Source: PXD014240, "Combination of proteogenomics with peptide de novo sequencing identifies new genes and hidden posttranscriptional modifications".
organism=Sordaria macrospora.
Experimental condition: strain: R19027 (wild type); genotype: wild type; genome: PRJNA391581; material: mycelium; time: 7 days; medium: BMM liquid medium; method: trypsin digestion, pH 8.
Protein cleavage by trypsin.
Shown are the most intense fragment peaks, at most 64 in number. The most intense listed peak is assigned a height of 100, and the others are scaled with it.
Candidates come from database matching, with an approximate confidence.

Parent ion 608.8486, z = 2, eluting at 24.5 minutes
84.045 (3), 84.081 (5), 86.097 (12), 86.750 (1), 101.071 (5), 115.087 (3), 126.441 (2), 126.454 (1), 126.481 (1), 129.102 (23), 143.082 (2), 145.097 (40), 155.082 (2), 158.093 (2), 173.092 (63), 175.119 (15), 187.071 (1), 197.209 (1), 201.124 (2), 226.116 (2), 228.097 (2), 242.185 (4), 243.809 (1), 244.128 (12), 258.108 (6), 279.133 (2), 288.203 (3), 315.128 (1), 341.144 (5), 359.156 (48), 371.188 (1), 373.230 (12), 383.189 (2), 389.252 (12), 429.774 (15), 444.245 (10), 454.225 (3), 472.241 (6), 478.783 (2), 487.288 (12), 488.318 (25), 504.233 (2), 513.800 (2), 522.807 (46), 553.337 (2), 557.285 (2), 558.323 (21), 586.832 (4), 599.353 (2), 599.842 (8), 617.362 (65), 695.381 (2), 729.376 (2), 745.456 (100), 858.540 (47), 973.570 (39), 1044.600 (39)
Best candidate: TAADIKEVTIR [very high]
Modifications: none | Chemical formula: C52H93N15O18 | Precursor mass error: +0.3 ppm | Organism: Sordaria macrospora | Precursor neutral mass: 1215.683 Da | Residues the ladder does not order: none
Explained peaks:
| m/z | ion |
|---|---|
| 175.119 | y1 |
| 288.203 | y2 |
| 389.252 | y3 |
| 488.318 | y4 |
| 617.362 | y5 |
| 745.456 | y6 |
| 373.230 | y6(2+) |
| 858.540 | y7 |
| 429.774 | y7(2+) |
| 973.570 | y8 |
| 487.288 | y8(2+) |
| 1044.600 | y9 |
| 522.807 | y9(2+) |
| 558.323 | y10(2+) |
| 173.092 | b2 |
| 244.128 | b3 |
| 359.156 | b4 |
| 472.241 | b5 |
| 729.376 | b7 |
| 158.093 | y1-NH3 |
| 599.353 | y5-H2O |
| 513.800 | y9-H2O(2+) |
| 155.082 | b2-H2O |
| 226.116 | b3-H2O |
| 341.144 | b4-H2O |
| 454.225 | b5-H2O |
| 145.097 | a2 |
| 444.245 | a5 |
| 599.842 | prec-H2O(2+) |
| 115.087 | internal AA-CO |
| 143.082 | internal AA |
| 187.071 | internal AD |
| 201.124 | internal VT |
| 242.185 | internal IK |
| 258.108 | internal AAD |
| 84.045 | imm(E-H2O) |
| 84.081 | imm(K-NH3) |
| 86.097 | imm(L/I) |